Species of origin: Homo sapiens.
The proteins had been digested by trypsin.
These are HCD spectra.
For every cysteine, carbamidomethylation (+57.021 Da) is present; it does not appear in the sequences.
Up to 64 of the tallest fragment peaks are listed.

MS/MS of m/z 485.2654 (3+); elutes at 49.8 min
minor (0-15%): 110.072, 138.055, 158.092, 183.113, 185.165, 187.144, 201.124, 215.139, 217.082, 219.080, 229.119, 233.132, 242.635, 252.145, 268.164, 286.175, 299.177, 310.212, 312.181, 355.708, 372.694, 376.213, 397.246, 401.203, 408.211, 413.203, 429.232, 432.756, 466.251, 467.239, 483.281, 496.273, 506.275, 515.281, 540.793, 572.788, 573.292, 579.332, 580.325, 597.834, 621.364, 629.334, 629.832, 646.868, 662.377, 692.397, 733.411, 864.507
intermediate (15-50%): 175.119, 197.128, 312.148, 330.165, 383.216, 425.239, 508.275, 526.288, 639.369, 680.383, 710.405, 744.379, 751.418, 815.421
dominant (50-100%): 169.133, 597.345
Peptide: PVLDTLAM(ox)LTAHR (almost certain)
Chemical formula: C63H108N18O19S; Monoisotopic mass: 1452.7759 Da; Backbone bonds with an ion: 11 of 12; From protein: Sodium channel modifier 1 (SCNM1, Q9BWG6); Residues: 51-63; Protein's organism: Homo sapiens; Precursor neutral mass: 1452.774 Da; Residues whose order the peaks leave open: P1-V2
Fragment ions: Imm-H = 110.072, y1-NH3 = 158.092, a2 = 169.133, y1 = 175.119, internal TL-CO = 187.144, b2 = 197.128, internal LD-CO = 201.124, internal TL = 215.139, internal DT = 217.082, internal AM(ox) = 219.080, internal LD = 229.119, y4(2+) = 242.635, internal TLA-H2O = 268.164, internal TLA = 286.175, y5(2+) = 299.177, b3 = 310.212, y2 = 312.181, internal LDT = 330.165, y6(2+) = 372.694, y7-CH4SO(2+) = 376.213, y3 = 383.216, a4 = 397.246, internal DTLA = 401.203, y7(2+) = 408.211, b4 = 425.239, internal VLDT = 429.232, y4-H2O = 466.251, y4-NH3 = 467.239, y9-CH4SO(2+) = 483.281, y9-H2O(2+) = 506.275, b5-H2O = 508.275, y9(2+) = 515.281, b5 = 526.288, y10-CH4SO(2+) = 540.793, y10(2+) = 572.788, y5-H2O = 579.332, y5-NH3 = 580.325, y5 = 597.345, b6-H2O = 621.364, y11(2+) = 629.334, b6 = 639.369, y6-CH4SO = 680.383, b7-H2O = 692.397, b7 = 710.405, y6 = 744.379, y7-CH4SO = 751.418, y7 = 815.421, y8-CH4SO = 864.507